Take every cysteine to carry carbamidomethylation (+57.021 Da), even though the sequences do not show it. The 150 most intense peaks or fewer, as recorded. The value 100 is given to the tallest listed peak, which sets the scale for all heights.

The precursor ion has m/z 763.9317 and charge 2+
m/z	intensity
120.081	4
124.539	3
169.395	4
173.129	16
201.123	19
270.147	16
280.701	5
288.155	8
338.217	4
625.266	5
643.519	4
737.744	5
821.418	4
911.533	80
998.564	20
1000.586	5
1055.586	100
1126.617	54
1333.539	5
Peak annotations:
911.533 → y9
998.564 → y10
1055.586 → y11
1126.617 → y12
201.123 → b2
288.155 → b3
270.147 → b3-H2O
173.129 → a2
Peptide call: SLSLAGSPAEAALALR (very likely, 90%)
Modified residues: none; Calculated monoisotopic mass: 1525.8464 Da; Precursor error: +1.6 ppm; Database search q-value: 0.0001; Observed mass: 1525.849 Da

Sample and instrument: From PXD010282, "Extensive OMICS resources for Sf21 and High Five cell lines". Species in the dataset: Spodoptera frugiperda and Trichoplusia ni. The sample: strain: High Five; material: cells; extract: tryptic peptides, high pH reversed-phase prefractionated; method: MaxQuant Andromeda peak list, HCD FTMS. The proteins underwent trypsin digestion. The software merged each recognised isotope cluster into one peak at charge 1.